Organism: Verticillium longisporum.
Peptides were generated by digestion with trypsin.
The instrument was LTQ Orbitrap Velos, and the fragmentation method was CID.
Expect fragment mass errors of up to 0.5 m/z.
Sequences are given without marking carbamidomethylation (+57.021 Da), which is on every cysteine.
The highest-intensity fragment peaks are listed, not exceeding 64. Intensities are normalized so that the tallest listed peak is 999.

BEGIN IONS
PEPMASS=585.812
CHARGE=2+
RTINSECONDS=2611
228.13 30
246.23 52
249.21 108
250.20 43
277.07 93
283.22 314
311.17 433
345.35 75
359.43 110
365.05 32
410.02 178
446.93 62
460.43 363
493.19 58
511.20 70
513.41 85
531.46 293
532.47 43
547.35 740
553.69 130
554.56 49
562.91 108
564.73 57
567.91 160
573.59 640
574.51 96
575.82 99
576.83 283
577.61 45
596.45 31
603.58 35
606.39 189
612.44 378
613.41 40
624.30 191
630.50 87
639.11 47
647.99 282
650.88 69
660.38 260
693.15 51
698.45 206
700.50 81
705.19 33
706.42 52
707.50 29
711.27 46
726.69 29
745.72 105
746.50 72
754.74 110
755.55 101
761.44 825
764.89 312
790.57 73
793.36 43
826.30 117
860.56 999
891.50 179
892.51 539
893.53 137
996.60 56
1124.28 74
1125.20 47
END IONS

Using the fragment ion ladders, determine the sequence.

The 2+ precursor at m/z 585.812 corresponds to a neutral mass of 1169.609 Da.

y series | from C-terminus | start H2O + H+ (19.018):
y? 345.35: +326.33 = perhaps Y + Y
y? 460.43: +115.08 = D
y? 547.35: +86.92 = S
y? 660.38: +113.03 = L/I
y? 761.44: +101.06 = T
y? 860.56: +99.12 = V
Beyond the last y ion, up to the whole peptide (MH+): 310.06 = a gap consistent with F + Y, or M(+15.99) + Y

The b ions, taken from the N-terminus, build up from a proton (1.007):
b2 311.17: +310.16 = a gap consistent with F + Y, or M(+15.99) + Y
b3 410.02: +98.85 = V
b4 511.20: +101.18 = T
b5 624.30: +113.10 = L/I
b6 711.27: +86.97 = S
b7 826.30: +115.03 = D
b9 996.60: +170.30 = a gap consistent with A + V, or G + L/I
Step from the final b ion to the whole peptide (MH+ - H2O): 156.01 = R

Sequence with mass gaps: (310.16 Da)VTLSD(170.30 Da)R. L is written for L/I.

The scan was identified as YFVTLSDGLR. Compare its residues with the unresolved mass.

Gap 310.16 -> YF (310.132)
Gap 170.30 -> GL (170.106)
Whole peptide: calculated 1169.608 Da, measured 1169.609.

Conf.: high, 99%
Marked peaks:
860.56 → y8
761.44 → y7
547.35 → y5
311.17 → b2
460.43 → y4
283.22 → a2
576.83 → prec-H2O++
660.38 → y6
624.30 → b5
606.39 → b5-H2O
410.02 → b3
826.30 → b7
345.35 → y3
511.20 → b4
493.19 → b4-H2O
996.60 → b9
711.27 → b6
596.45 → a5